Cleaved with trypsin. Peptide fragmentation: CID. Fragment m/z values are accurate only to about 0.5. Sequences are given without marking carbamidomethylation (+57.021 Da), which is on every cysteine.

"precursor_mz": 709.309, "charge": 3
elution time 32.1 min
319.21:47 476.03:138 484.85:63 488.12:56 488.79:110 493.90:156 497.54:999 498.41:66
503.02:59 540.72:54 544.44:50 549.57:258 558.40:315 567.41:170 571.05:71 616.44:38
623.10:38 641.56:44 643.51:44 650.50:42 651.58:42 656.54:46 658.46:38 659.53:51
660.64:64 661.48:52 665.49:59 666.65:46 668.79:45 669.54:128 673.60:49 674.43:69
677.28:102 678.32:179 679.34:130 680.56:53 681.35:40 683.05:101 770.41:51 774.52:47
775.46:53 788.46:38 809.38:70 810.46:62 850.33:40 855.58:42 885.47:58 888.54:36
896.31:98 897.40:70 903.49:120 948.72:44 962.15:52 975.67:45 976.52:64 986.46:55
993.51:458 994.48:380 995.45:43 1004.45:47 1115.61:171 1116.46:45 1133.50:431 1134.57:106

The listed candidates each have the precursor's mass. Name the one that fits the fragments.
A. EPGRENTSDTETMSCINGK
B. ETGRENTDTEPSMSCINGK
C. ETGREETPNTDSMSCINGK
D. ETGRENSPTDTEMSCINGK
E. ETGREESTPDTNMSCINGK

Option B. Matched fragment ions of the b and y series: 9 for A, 15 for B, 8 for C, 8 for D and 7 for E.

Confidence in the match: 99%
Annotation:
678.32,y6
809.38,y7
896.31,y8
993.51,y9
497.54,y9++
788.46,b7
903.49,b8
1004.45,b9
1133.50,b10
567.41,b10++
770.41,b7-H2O
885.47,b8-H2O
986.46,b9-H2O
493.90,b9-H2O++
558.40,b10-H2O++
897.40,y8 isotope
1134.57,b10 isotope